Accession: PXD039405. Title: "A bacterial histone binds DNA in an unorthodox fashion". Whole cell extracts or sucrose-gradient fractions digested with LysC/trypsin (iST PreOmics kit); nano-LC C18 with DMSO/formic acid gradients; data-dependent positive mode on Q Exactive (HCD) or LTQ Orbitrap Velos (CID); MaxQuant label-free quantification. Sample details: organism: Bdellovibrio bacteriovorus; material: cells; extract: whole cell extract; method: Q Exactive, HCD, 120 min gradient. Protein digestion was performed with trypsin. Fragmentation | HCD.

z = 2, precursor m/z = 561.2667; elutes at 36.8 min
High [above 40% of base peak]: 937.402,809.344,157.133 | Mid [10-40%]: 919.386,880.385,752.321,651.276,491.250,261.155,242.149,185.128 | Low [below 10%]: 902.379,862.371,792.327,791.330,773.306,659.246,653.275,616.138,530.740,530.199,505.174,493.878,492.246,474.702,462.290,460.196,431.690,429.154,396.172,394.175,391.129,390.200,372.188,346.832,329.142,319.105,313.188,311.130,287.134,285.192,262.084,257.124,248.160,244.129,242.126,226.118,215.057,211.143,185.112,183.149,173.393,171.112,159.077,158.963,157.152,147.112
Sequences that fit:
1. ALGAGTC(cam)TENK | 99%
PTMs: carbamidomethylation on C7
Elemental formula: C44H76N14O18S
Calculated monoisotopic mass: 1120.5183 Da
Precursor mass error: +0.5 ppm
Matched intensity: 89%
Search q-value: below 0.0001
From protein: Transglycosylase SLT domain-containing protein (B9G79_05610, A0A1Z3N6Q1)
Residues: 465-475
Observed mass: 1120.519 Da
Residues whose order the peaks leave open: A1-L2
Identified fragments: 147.112 -> y1 | 157.133 -> a2 | 159.077 -> int. GT | 171.112 -> int. LG | 185.128 -> b2 | 242.149 -> b3 | 244.129 -> y2-NH3 | 261.155 -> y2 | 262.084 -> int. TC(cam) | 285.192 -> a4 | 287.134 -> int. GAGT | 313.188 -> b4 | 319.105 -> int. GTC(cam) | 372.188 -> y3-H2O | 390.200 -> y3 | 391.129 -> int. C(cam)TE | 396.172 -> y7-H2O^2 | 431.690 -> y8-H2O^2 | 460.196 -> y9-H2O^2 | 491.250 -> y4 | 505.174 -> int. C(cam)TEN | 651.276 -> y5 | 752.321 -> y6 | 791.330 -> y7-H2O | 792.327 -> y7-NH3 | 809.344 -> y7 | 862.371 -> y8-H2O | 880.385 -> y8 | 919.386 -> y9-H2O | 937.402 -> y9